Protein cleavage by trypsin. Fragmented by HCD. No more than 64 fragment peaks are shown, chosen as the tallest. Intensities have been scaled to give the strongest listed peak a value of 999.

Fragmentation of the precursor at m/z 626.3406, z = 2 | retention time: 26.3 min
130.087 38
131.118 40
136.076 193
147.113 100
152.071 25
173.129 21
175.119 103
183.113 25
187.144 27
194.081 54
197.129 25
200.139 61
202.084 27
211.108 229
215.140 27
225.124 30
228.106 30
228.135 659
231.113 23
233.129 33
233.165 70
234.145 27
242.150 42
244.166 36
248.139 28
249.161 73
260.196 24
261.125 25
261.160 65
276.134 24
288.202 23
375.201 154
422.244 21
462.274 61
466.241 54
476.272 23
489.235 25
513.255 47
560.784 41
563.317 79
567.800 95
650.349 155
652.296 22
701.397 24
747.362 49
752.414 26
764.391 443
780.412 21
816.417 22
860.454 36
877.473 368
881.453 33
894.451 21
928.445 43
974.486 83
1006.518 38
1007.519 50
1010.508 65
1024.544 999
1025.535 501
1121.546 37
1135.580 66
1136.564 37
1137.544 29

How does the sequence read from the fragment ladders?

Precursor m/z 626.3406 at 2+ works out to 1250.667 Da neutral mass.

y ions: C-terminus first, starting mass water plus a proton (19.018):
y1 175.119: +156.101 = R
y2 288.202: +113.083 = L/I
y4 462.274: +174.072 = possibly S + S
y5 563.317: +101.043 = T
y6 650.349: +87.032 = S
y7 764.391: +114.042 = N
y8 877.473: +113.082 = L/I
y9 1024.544: +147.071 = F
Going from the last y ion to the whole peptide (MH+): 227.13 = a gap (could be A + R, or L/I + N, or Q + V, in either order)

From a start of one proton (1.007), the b ions read from the N-terminal end:
b2 228.135: +227.128 = a gap (could be A + R, or L/I + N, or Q + V, in either order)
b3 375.201: +147.066 = F

Putting the steps together: [227.128 Da]FLNST[174.072 Da]LR. This is not a full sequence. Mass does not tell L from I, so L stands for either.

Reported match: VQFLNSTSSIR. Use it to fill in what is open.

VQ accounts for the 227.128 gap (calc. 227.127).
SS accounts for the 174.072 gap (calc. 174.064).
Total: 1250.662 Da calculated, 1250.667 Da from the precursor.

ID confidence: 99%
Explained peaks: y1 175.119; a2 200.139; internal NS 202.084; b2-NH3 211.108; b2 228.135; internal FL-CO 233.165; internal QF-CO 248.139; internal FL 261.160; internal QF 276.134; y2 288.202; b3 375.201; y4 462.274; y5 563.317; y10-H2O++ 567.800; y6 650.349; y7-NH3 747.362; y7 764.391; y8-NH3 860.454; y8 877.473; y9-NH3 1007.519; y9 1024.544; y10-NH3 1135.580